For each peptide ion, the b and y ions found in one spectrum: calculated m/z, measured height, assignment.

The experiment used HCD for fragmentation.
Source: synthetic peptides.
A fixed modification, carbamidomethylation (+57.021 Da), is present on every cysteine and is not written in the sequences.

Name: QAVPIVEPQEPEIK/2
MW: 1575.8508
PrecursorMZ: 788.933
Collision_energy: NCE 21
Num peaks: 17
147.113 1 y_1
200.103 21 b_2
260.197 1 y_2
299.171 83 b_3
486.292 6 y_4
509.308 3 b_5
608.377 4 b_6
639.851 66 y_11²⁺
689.385 16 y_12²⁺
737.419 5 b_7
840.446 20 y_7
969.489 13 y_8
1068.557 12 y_9
1091.573 2 b_10
1181.641 2 y_10
1278.694 100 y_11
1377.762 3 y_12

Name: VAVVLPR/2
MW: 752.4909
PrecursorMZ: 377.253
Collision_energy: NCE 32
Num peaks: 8
171.113 65 b_2
175.119 15 y_1
270.181 16 b_3
272.172 27 y_2
385.256 52 y_3
484.324 98 y_4
583.393 100 y_5
654.430 65 y_6

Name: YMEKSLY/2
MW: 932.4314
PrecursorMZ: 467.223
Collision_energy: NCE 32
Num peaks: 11
182.081 100 y_1
295.111 20 b_2
295.165 9 y_2
382.197 7 y_3
385.691 2 y_6²⁺
424.154 8 b_3
510.292 43 y_4
552.249 6 b_4
639.335 63 y_5
752.365 12 b_6
770.375 53 y_6

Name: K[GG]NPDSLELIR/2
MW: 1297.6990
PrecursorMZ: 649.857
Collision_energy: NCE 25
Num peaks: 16
175.119 3 y_1
288.203 1 y_2
357.188 24 b_2
401.287 2 y_3
471.766 2 y_8²⁺
528.788 1 y_9²⁺
530.330 2 y_4
569.268 2 b_4
643.414 2 y_5
730.446 6 y_6
845.473 2 y_7
898.427 2 b_7
942.525 100 y_8
1011.511 1 b_8
1056.568 6 y_9
1124.595 2 b_9

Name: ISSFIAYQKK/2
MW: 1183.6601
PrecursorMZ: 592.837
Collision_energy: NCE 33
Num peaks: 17
147.113 33 y_1
201.123 33 b_2
275.208 24 y_2
288.155 5 b_3
375.729 7 y_6²⁺
403.266 19 y_3
435.224 13 b_4
449.263 10 y_7²⁺
492.779 16 y_8²⁺
536.295 23 y_9²⁺
566.330 41 y_4
637.367 100 y_5
750.451 73 y_6
897.519 35 y_7
984.551 56 y_8
1038.562 5 b_9
1071.583 70 y_9

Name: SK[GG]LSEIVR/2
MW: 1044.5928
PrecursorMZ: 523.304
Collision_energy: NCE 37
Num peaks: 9
175.119 15 y_1
274.187 4 y_2
330.177 11 b_2
387.271 9 y_3
443.261 7 b_3
479.788 2 y_7²⁺
516.314 10 y_4
603.346 60 y_5
716.430 100 y_6

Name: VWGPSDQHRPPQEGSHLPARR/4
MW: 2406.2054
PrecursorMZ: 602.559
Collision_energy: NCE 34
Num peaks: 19
175.119 13 y_1
250.159 5 y_4²⁺
286.155 10 b_2
343.176 2 b_3
375.230 2 y_6²⁺
447.257 6 y_8²⁺
499.310 11 y_4
546.629 3 y_14³⁺
589.315 10 y_15³⁺
624.334 2 y_11²⁺
627.658 4 y_16³⁺
629.310 1 b_11²⁺
656.668 9 y_17³⁺
672.860 13 y_12²⁺
689.019 21 y_18³⁺
708.026 100 y_19³⁺
770.053 12 y_20³⁺
883.469 1 y_15²⁺
984.499 2 y_17²⁺

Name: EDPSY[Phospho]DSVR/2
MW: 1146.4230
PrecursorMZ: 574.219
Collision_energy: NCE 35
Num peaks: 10
175.119 20 y_1
245.077 4 b_2
274.187 2 y_2
361.219 16 y_3
403.658 2 y_6²⁺
452.184 100 y_7²⁺
476.246 12 y_4
719.276 21 y_5
806.308 65 y_6
903.361 31 y_7

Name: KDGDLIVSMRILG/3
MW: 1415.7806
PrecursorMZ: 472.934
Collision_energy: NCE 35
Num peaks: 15
189.123 8 y_2
244.129 10 b_2
301.151 3 b_3
388.228 1 y_7²⁺
416.178 19 b_4
458.309 14 y_4
529.262 66 b_5
558.298 18 b_10²⁺
587.337 5 y_11²⁺
589.349 22 y_5
614.840 4 b_11²⁺
642.346 48 b_6
676.381 100 y_6
741.414 3 b_7
775.449 45 y_7

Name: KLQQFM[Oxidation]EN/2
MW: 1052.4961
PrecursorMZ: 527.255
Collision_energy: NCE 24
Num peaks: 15
133.061 63 y_1
242.186 21 b_2
262.103 37 y_2
323.190 11 b_5²⁺
370.245 58 b_3
396.707 32 b_6²⁺
409.139 42 y_3
461.229 16 b_7²⁺
498.303 47 b_4
556.207 32 y_4
645.372 68 b_5
684.266 21 y_5
792.407 100 b_6
812.324 16 y_6
921.450 95 b_7

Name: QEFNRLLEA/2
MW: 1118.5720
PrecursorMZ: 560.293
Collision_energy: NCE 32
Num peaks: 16
219.098 14 y_2
258.108 15 b_2
332.182 4 y_3
338.164 4 b_5²⁺
394.706 6 b_6²⁺
405.177 3 b_3
451.248 2 b_7²⁺
515.769 19 b_8²⁺
601.367 10 y_5
675.321 8 b_5
715.410 28 y_6
788.405 13 b_6
862.478 100 y_7
901.489 21 b_7
991.521 22 y_8
1030.532 3 b_8